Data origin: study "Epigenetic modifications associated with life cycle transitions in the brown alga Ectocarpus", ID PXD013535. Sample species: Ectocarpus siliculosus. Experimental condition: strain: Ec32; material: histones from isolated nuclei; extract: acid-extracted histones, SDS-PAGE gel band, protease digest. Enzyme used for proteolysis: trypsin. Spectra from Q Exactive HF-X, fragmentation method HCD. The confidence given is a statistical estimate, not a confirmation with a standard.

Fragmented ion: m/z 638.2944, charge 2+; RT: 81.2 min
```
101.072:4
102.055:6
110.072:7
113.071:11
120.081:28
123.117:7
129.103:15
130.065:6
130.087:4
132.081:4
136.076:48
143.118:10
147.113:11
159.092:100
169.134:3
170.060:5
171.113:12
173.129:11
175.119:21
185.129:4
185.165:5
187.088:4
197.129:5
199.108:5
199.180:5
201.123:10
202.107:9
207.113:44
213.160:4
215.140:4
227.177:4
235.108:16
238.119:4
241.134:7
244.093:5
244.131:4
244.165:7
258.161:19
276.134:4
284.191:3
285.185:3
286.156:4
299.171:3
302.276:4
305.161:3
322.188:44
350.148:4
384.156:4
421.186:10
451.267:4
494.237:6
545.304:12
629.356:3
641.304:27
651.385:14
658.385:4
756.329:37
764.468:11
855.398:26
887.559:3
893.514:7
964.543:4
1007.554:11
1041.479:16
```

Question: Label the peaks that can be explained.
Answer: 175.119 is y1; 322.188 is y2; 494.237 is y4; 641.304 is y5; 756.329 is y6; 855.398 is y7; 1041.479 is y8; 235.108 is b2; 421.186 is b3; 305.161 is y2-NH3; 207.113 is a2; 258.161 is internal WV-CO; 286.156 is internal WV; 350.148 is internal YW; 120.081 is immonium F; 136.076 is immonium Y; 159.092 is immonium W

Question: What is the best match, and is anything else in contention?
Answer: AYWVDFGDFR (99%)